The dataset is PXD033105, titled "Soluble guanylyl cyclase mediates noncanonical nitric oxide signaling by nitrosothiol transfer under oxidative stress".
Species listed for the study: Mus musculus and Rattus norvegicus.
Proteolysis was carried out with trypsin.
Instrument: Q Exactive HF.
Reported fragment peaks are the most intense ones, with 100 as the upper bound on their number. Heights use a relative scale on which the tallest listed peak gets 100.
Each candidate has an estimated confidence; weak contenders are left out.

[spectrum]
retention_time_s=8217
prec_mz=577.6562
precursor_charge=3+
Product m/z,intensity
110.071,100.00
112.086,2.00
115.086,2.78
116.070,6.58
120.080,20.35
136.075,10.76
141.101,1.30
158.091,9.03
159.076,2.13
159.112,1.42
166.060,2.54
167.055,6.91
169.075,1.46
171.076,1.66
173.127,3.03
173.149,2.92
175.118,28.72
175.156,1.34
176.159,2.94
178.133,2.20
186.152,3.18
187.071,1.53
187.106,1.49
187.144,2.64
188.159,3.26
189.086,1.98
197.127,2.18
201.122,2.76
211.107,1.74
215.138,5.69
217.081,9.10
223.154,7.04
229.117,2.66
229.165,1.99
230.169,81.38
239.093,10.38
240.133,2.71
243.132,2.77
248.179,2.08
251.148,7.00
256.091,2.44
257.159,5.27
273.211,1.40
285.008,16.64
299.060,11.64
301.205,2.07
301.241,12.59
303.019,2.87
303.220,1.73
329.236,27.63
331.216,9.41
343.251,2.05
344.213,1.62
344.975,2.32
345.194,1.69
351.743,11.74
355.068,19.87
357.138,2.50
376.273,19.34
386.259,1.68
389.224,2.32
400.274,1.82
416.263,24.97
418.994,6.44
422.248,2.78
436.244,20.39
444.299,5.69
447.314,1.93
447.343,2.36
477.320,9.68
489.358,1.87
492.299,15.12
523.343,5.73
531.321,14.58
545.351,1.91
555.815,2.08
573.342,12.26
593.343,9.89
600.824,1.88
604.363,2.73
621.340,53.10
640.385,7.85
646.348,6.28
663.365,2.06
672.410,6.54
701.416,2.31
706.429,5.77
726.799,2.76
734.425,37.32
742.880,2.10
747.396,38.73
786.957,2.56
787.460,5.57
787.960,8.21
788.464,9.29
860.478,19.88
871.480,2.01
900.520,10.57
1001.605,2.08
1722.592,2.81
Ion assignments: immonium H (110.071) | immonium R-NH3 (112.086) | immonium Y (136.075) | y1-NH3 (158.091) | internal-AS (159.076) | internal-SV-CO (159.112) | y1 (175.118) | internal-DA (187.071) | internal-SV (187.106) | internal-IT-CO (187.144) | internal-TD-CO (189.086) | internal-IT-H2O (197.127) | internal-IT (215.138) | internal-TD (217.081) | internal-IH-CO (223.154) | cleaved tag (230.169) | internal-EI (243.132) | internal-IH (251.148) | y2-NH3 (257.159) | a1 (301.241) | b1 (329.236) | b5^2 (436.244) | b2 (492.299) | y5 (531.321) | y10^2 (555.815) | a3 (593.343) | b8^2 (600.824) | b3 (621.340) | y6 (646.348) | a4 (706.429) | b4 (734.425) | y7 (747.396) | y8 (860.478) | b5 (871.480)
First choice: (+229.16)-VYEIHITDASVVR, probability 99%
Modifications: a TMT 6/10/11-plex tag on the N-terminus; Calculated mass: 1729.9566 Da; Precursor mass error: -5.7 ppm; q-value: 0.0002; Stretches of unproven order: A9-V12